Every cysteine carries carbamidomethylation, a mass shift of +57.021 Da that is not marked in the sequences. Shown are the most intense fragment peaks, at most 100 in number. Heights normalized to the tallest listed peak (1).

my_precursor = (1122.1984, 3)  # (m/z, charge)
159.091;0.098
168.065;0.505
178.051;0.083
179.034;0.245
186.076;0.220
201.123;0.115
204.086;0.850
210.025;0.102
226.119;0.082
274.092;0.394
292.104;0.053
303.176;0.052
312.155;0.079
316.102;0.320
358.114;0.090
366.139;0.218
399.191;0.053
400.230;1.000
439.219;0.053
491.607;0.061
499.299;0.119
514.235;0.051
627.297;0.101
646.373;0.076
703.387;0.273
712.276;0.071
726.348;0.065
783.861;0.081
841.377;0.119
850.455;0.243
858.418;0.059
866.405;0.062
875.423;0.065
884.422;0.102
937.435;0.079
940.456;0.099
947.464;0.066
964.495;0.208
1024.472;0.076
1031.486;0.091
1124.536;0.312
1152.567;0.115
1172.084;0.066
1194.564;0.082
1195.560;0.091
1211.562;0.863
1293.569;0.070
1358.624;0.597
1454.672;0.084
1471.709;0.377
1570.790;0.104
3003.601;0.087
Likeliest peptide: VTEESVKEEYKEDDIVLFSCNFGFVPAGR
How sure: 0.90
Chemical formula: C150H226N36O50S
Monoisotopic mass: 3363.5969 Da
Mass error: -7.0 ppm
Matched intensity: 56%
Backbone bonds with an ion: 18 of 28
Protein's organism: Salmo salar
Measured neutral mass: 3363.573 Da
Matched peaks: 201.123 b2, 226.119 internal PAG, 303.176 y3, 312.155 b3-H2O, 400.230 y4, 499.299 y5, 627.297 b6-H2O, 646.373 y6, 703.387 y7, 726.348 b12²⁺, 783.861 b13²⁺, 841.377 b14²⁺, 850.455 y8, 884.422 b8-H2O, 947.464 b16²⁺, 964.495 y9, 1031.486 b9, 1124.536 y10, 1194.564 b10, 1195.560 b10 isotope, 1211.562 y11, 1358.624 y12, 1454.672 y13-NH3, 1471.709 y13, 1570.790 y14

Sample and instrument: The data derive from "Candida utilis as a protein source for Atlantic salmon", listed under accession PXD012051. Species of origin: Salmo salar. Atlantic salmon were fed a fishmeal control diet or diets with soybean meal and/or Candida utilis yeast to study distal intestine responses and plasma proteome changes. Plasma from four fish per diet (fishmeal, soybean meal, soybean meal plus 200 g/kg C. utilis, fishmeal plus 200 g/kg C. utilis) was sampled after 30 days of feeding and analysed by label-free proteomics. Sample conditions: material: blood plasma. Proteolysis was carried out with trypsin. The data come from Q Exactive.